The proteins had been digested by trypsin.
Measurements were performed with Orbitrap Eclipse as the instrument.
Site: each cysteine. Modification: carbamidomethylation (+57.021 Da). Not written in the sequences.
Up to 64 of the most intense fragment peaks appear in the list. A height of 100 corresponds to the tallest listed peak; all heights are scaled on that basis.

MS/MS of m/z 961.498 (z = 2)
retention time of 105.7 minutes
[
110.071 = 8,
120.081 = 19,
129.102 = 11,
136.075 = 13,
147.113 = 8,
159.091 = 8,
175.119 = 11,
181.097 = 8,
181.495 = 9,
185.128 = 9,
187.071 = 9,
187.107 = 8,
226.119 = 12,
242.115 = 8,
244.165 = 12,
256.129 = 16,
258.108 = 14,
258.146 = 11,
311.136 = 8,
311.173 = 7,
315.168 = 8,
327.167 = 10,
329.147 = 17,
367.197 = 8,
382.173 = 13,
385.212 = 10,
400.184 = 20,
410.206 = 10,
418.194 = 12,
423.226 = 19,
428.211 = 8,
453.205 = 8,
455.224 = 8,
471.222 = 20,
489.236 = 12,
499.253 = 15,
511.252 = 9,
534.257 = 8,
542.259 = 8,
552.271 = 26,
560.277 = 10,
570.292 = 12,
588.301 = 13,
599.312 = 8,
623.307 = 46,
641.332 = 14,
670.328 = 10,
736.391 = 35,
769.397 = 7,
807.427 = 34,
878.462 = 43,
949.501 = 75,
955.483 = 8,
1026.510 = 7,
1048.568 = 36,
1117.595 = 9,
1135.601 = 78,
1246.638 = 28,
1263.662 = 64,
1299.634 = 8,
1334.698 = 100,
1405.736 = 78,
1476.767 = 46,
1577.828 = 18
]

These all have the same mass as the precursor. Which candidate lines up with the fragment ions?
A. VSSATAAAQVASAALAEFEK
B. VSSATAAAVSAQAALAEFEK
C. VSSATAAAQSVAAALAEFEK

Candidate C: VSSATAAAQSVAAALAEFEK.

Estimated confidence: 99%
Fragment matches: 120.081 [imm. F], 129.102 [y_1-H2O], 147.113 [y_1], 185.128 [internal-AL], 187.107 [b_2], 256.129 [b_3-H2O], 258.146 [y_2-H2O], 315.168 [internal-QSV], 327.167 [b_4-H2O], 385.212 [internal-ALAE], 423.226 [y_3], 428.211 [b_5-H2O], 499.253 [b_6-H2O], 534.257 [y_4-H2O], 552.271 [y_4], 570.292 [b_7-H2O], 588.301 [b_7], 623.307 [y_5], 641.332 [b_8-H2O], 736.391 [y_6], 807.427 [y_7], 878.462 [y_8], 949.501 [y_9], 955.483 [b_11-H2O], 1048.568 [y_10], 1117.595 [y_11-H2O], 1135.601 [y_11], 1246.638 [y_12-NH3], 1263.662 [y_12], 1334.698 [y_13], 1405.736 [y_14], 1476.767 [y_15], 1577.828 [y_16]